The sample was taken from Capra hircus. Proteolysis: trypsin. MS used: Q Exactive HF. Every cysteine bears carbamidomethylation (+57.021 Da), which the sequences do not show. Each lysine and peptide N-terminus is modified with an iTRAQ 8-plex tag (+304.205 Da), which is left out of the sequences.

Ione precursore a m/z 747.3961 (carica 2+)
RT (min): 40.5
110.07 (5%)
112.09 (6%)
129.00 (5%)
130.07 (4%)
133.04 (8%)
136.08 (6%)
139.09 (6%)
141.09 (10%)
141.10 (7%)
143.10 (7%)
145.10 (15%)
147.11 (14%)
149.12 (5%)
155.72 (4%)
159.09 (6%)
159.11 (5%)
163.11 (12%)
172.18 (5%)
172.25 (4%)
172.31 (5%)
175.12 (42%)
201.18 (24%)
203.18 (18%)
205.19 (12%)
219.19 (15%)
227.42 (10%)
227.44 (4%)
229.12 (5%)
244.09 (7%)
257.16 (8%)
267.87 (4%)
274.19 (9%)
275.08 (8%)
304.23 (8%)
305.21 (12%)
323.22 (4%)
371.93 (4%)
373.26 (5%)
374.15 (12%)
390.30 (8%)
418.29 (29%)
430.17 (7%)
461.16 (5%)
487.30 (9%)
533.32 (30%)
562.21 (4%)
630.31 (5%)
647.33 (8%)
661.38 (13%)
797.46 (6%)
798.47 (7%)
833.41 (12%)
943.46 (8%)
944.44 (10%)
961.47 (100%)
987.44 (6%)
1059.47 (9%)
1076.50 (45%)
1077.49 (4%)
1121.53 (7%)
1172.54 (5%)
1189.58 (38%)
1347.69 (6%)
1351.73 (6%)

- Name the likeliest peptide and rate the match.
  LN[Deamidated]QWCNVVR, probability 0.99

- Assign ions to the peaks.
  961.47 -> y7, 1076.50 -> y8, 175.12 -> y1, 533.32 -> b2, 418.29 -> b1, 661.38 -> b3, 374.15 -> int. CNV, 833.41 -> y6, 944.44 -> y7-NH3, 274.19 -> y2, 1059.47 -> y8-NH3, 487.30 -> y4, 647.33 -> y5, 275.08 -> int. CN, 257.16 -> y2-NH3, 133.04 -> immonium C(cam), 390.30 -> a1, 430.17 -> int. N[Deamidated]QW, 1121.53 -> b6, 244.09 -> int. N[Deamidated]Q, 159.09 -> immonium W, 112.09 -> immonium R-NH3, 461.16 -> int. WCN, 373.26 -> y3, 630.31 -> y5-NH3

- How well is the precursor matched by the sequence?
  Since the calculated m/z is 747.3954, the error works out to +0.9 ppm.